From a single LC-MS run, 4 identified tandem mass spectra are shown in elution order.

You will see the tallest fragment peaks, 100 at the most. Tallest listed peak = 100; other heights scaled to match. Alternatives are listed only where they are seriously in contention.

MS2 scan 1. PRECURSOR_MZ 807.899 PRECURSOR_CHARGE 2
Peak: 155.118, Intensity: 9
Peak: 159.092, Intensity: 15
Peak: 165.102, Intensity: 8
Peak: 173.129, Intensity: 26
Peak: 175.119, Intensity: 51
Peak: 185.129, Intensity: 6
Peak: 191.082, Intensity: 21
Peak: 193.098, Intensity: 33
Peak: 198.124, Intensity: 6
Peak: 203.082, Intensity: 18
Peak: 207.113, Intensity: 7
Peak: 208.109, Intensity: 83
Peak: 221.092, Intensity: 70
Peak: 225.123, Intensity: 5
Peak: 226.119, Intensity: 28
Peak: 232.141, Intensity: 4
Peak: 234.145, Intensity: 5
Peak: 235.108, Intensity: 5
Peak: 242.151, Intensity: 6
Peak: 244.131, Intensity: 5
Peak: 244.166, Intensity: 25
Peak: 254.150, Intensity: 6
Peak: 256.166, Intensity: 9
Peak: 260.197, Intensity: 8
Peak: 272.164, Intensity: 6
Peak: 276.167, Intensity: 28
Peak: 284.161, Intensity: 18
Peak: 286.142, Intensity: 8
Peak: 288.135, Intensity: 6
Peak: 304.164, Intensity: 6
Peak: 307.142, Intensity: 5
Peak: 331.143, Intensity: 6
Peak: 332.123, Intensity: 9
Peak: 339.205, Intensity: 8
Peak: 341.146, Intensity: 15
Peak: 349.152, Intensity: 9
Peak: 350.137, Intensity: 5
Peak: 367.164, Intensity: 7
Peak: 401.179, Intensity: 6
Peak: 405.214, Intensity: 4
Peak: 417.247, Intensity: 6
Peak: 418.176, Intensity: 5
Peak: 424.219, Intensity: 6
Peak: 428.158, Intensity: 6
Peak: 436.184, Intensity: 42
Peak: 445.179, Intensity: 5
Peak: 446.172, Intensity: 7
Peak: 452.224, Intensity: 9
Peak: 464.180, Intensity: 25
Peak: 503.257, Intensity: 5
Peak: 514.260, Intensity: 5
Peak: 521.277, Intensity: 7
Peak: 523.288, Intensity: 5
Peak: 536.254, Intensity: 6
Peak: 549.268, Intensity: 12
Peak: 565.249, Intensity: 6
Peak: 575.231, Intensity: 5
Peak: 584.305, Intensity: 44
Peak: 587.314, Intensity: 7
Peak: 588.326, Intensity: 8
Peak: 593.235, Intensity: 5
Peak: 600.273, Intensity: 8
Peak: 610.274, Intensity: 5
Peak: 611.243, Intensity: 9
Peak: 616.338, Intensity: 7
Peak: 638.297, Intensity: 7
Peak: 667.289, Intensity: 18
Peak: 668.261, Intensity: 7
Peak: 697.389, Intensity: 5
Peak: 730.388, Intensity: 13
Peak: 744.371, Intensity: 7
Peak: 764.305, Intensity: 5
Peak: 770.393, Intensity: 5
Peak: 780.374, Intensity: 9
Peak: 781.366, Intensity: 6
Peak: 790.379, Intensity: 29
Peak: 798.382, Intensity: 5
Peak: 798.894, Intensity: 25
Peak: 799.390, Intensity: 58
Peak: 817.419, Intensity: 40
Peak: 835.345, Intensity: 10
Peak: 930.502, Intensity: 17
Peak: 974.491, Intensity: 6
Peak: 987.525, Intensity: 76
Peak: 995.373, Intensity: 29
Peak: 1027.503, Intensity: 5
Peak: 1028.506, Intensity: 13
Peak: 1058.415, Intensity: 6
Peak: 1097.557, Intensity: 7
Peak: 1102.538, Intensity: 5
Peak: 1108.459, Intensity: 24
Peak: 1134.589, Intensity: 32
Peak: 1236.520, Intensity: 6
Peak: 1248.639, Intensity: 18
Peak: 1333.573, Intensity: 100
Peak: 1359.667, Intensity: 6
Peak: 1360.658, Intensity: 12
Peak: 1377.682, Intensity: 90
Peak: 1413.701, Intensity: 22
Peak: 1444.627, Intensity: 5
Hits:
* KSENFGLSNAQLER, carrying a sodium ion in place of a proton (+21.982 Da) at an undetermined site: 0.90
Fragment annotation: 987.53 y9 | 799.39 parent-NH3^2 | 175.12 y1 | 817.42 y7 | 1134.59 y10 | 798.89 parent-H2O^2 | 464.18 b4-NH3 | 667.29 b6-H2O | 1248.64 y11 | 930.50 y8 | 730.39 y6 | 349.15 b3-H2O | 611.24 b5-NH3 | 780.37 b7-H2O | 668.26 b6-NH3 | 616.34 y5 | 367.16 b3 | 401.18 int. SNAQ | 304.16 y2 | 198.12 b2-H2O | 417.25 y3 | 350.14 b3-NH3 | 798.38 b7 | 405.21 int. FGLS

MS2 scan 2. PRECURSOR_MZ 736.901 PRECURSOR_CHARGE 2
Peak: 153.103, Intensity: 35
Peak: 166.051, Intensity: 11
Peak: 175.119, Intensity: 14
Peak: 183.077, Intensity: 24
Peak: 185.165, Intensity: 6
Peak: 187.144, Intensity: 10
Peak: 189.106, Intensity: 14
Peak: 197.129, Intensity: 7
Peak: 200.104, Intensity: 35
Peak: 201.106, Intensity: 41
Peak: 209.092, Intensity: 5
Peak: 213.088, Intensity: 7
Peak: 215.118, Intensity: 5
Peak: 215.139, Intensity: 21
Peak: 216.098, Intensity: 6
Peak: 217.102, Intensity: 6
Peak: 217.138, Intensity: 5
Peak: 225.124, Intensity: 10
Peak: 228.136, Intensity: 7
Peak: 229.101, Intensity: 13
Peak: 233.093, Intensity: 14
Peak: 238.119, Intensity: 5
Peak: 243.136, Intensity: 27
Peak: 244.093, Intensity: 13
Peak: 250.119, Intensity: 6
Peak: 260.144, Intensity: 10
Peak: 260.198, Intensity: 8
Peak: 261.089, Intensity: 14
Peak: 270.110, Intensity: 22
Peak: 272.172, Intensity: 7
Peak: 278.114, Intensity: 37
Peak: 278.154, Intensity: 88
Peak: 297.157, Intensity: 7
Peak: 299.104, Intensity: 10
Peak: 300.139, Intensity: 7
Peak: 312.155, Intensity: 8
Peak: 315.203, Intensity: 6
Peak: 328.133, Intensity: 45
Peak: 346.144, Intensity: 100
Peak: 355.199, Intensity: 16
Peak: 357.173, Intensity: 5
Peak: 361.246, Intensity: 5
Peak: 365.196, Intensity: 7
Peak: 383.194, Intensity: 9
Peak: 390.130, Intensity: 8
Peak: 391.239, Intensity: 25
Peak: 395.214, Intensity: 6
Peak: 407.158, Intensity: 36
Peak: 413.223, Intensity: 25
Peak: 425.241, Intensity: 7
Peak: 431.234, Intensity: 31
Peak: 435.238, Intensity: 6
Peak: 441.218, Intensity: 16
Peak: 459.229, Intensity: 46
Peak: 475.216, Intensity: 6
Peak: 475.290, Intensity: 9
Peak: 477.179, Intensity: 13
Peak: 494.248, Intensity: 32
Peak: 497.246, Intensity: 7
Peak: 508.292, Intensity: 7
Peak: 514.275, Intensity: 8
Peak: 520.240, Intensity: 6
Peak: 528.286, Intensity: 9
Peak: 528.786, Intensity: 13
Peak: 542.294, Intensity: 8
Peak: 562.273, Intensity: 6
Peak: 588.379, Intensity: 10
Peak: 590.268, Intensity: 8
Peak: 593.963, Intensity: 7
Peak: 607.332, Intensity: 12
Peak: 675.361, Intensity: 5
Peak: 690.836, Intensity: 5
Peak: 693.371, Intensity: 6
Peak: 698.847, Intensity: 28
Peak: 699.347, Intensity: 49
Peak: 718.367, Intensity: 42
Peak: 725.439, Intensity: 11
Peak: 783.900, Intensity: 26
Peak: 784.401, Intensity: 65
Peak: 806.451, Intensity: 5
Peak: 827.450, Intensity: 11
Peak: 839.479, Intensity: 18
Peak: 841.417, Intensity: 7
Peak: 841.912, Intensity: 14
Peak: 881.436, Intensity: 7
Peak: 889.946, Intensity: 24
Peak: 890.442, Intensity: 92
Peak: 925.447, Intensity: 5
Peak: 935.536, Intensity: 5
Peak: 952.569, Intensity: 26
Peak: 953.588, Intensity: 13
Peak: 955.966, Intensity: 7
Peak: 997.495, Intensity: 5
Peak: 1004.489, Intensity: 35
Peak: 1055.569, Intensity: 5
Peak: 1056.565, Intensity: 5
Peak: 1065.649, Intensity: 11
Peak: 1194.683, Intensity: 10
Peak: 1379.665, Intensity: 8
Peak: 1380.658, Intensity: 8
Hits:
* YNEILNHLNTLK as its M+1 isotope: 0.90
Calculated mass: 1470.7831 Da
Fragment annotation: 278.11 b2 | 407.16 b3 | 952.57 y8 | 839.48 y7 | 261.09 b2-NH3 | 1065.65 y9 | 725.44 y6 | 1194.68 y10 | 588.38 y5 | 475.29 y4 | 390.13 b3-NH3 | 260.20 y2 | 520.24 b4 | 250.12 a2 | 935.54 y8-NH3 | 997.50 b8 | 361.25 y3

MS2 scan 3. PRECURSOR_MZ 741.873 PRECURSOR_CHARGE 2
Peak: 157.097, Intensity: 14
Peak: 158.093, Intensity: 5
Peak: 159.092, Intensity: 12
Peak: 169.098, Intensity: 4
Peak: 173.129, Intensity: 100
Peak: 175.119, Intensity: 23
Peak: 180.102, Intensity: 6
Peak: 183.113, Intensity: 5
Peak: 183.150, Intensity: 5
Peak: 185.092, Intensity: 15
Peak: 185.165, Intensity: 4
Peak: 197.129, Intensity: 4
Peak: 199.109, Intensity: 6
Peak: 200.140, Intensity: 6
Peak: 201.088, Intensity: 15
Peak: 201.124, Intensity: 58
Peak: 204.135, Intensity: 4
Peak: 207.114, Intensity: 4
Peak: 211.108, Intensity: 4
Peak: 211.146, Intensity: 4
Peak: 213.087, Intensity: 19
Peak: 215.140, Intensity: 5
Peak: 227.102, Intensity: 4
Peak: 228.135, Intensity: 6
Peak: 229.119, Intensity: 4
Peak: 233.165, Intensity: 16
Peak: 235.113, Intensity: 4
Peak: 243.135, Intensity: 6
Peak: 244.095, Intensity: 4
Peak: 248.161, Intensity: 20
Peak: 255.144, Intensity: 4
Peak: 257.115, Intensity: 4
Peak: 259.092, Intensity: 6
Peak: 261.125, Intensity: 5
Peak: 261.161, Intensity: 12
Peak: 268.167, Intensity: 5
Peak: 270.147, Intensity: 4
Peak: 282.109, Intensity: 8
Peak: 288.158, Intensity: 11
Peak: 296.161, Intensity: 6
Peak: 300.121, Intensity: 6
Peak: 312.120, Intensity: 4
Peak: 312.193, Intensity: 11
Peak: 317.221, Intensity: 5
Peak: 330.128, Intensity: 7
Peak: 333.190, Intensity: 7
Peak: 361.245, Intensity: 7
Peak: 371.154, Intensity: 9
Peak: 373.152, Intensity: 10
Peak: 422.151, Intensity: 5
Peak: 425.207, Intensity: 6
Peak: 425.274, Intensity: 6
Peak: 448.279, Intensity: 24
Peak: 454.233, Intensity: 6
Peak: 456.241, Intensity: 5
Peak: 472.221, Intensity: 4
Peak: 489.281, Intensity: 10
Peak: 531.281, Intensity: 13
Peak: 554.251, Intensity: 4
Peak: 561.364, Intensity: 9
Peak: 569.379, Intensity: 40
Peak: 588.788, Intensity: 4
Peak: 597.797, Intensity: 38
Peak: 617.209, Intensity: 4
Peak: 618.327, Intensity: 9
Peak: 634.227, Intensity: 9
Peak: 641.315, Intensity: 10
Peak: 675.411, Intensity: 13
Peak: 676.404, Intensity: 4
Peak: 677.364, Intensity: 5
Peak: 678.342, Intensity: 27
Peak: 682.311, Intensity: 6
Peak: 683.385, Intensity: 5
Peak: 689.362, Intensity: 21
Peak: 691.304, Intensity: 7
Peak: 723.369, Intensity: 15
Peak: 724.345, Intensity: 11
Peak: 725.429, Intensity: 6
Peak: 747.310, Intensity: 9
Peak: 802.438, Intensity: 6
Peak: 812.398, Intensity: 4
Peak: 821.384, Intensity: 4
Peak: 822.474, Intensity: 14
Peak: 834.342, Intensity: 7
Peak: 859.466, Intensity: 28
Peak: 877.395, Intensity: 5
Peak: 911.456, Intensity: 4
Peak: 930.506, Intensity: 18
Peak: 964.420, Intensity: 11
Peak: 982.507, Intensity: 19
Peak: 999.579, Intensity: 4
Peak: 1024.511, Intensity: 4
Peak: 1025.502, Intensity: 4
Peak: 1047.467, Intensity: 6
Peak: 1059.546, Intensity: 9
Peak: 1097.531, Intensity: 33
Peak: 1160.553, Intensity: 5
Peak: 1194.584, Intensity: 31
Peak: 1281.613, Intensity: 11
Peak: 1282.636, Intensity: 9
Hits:
* SLPSN[Deamidated]C[Carbamidomethyl]FNISLTK as its M+1 isotope: 0.90
Calculated mass: 1480.7232 Da
Fragment annotation: 173.13 a2 | 201.12 b2 | 1097.53 y9 | 448.28 y4 | 248.16 y2 | 982.51 y8 | 822.47 y7 | 675.41 y6 | 1281.61 y11 | 641.32 y11^2 | 561.36 y5 | 282.11 int. PSN[Deamidated]-H2O | 361.25 y3 | 300.12 int. PSN[Deamidated] | 183.11 b2-H2O | 422.15 int. C[Carbamidomethyl]FN

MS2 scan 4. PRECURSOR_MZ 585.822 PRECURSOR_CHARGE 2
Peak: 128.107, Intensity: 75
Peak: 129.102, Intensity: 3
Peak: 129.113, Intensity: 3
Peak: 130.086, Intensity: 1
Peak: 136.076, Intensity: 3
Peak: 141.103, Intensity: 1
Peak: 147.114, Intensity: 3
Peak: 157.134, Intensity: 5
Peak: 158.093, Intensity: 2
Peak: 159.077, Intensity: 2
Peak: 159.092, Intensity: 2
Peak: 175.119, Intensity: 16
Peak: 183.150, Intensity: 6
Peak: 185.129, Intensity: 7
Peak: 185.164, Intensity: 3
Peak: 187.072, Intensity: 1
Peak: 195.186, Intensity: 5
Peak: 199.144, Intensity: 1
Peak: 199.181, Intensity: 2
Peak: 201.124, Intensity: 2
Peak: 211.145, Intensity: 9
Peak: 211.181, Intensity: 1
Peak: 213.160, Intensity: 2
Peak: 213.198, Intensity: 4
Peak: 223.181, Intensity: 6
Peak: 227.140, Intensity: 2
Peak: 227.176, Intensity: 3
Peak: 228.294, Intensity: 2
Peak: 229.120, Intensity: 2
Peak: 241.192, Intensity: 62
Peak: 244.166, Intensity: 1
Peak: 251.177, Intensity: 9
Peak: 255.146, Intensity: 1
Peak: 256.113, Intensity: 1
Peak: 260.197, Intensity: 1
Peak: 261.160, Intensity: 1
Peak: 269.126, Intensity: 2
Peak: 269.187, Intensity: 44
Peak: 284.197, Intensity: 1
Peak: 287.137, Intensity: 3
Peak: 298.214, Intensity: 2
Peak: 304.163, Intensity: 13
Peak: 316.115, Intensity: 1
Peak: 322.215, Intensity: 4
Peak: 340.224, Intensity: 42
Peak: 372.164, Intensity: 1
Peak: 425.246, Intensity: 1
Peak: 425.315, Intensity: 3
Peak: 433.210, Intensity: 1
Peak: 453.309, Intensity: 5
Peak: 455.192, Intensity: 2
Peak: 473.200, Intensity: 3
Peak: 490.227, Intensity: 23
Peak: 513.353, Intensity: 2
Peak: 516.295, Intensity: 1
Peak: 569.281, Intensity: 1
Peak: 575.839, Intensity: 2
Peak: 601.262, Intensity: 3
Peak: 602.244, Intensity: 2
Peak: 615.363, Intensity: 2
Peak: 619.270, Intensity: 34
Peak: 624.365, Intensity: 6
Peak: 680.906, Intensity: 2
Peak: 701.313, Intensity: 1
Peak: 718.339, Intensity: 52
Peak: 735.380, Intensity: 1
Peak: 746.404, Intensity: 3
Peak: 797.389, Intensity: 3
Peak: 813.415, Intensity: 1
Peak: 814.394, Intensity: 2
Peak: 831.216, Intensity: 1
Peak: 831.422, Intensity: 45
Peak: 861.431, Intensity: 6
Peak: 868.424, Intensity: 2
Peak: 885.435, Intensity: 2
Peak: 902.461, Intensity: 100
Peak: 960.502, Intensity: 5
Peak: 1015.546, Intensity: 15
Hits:
* [Acetyl]-LLALVEGEER: 0.85
Calculated mass: 1169.6292 Da
Fragment annotation: 902.46 y8 | 128.11 a1 | 241.19 a2 | 718.34 y6 | 831.42 y7 | 269.19 b2 | 340.22 b3 | 619.27 y5 | 490.23 y4 | 175.12 y1 | 1015.55 y9 | 304.16 y2 | 251.18 b2-H2O | 185.13 int. LA | 453.31 b4 | 157.13 int. LA-CO | 322.22 b3-H2O | 185.16 int. LV-CO | 601.26 y5-H2O | 129.11 imm. R | 473.20 y4-NH3 | 287.14 y2-NH3 | 425.32 a4 | 213.16 int. LV | 602.24 y5-NH3 | 298.21 int. LAL | 229.12 int. VE | 885.44 y8-NH3 | 814.39 y7-NH3 | 159.08 int. EG-CO | 158.09 y1-NH3 | 201.12 int. VE-CO | 701.31 y6-NH3 | 316.12 int. EGE | 433.21 y3 | 187.07 int. EG | 284.20 int. ALV | 813.42 y7-H2O

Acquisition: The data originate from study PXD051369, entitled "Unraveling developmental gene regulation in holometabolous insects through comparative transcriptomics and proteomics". Derived from Bombyx mori. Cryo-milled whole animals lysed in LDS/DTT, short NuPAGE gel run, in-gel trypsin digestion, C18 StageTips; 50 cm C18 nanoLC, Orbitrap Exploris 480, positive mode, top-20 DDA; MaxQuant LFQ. Protein digestion was performed with trypsin. The measurements used Orbitrap Exploris 480 as the mass spectrometer and HCD for fragmentation.